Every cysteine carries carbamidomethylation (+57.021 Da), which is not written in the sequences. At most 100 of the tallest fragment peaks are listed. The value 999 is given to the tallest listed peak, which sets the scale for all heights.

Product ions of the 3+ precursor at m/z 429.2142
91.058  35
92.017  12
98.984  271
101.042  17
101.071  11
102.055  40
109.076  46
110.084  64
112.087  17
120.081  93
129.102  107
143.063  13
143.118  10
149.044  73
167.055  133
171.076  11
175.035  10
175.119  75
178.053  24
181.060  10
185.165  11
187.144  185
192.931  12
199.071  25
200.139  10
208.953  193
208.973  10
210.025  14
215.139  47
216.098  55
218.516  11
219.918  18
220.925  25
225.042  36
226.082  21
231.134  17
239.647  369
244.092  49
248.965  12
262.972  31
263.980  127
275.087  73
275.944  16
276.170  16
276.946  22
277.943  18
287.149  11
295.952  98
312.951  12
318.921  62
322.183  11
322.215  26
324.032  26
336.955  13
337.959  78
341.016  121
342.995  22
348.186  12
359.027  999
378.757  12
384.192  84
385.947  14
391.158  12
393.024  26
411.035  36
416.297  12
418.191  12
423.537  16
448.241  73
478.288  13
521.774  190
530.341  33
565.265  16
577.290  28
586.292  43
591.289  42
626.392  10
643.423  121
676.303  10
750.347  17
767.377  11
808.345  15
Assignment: NEFKSSDFRR, 0.99
Chemical formula: C55H84N18O18
Calculated mass: 1284.6211 Da
Mass error: -0.3 ppm
Intensity explained: 26%
Observed mass: 1284.621 Da
Order not shown by the fragments: S5-D7, F8-R9
Peak annotations: 239.647 = y3(2+); 521.774 = y8(2+); 120.081 = Imm-F; 384.192 = y6(2+); 175.119 = y1; 448.241 = y7(2+); 216.098 = a2; 244.092 = b2; 586.292 = y9(2+); 102.055 = Imm-E; 577.290 = y9-H2O(2+); 226.082 = b2-H2O; 231.134 = y3-NH3(2+); 750.347 = y6-NH3; 112.087 = Imm-R-NH3; 423.537 = parent-NH3(3+); 808.345 = b7; 478.288 = y3; 348.186 = y8(3+); 418.191 = int KSSD; 391.158 = b3; 767.377 = y6

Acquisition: Sample: Arabidopsis thaliana. Enzyme: trypsin. Acquired on Q Exactive.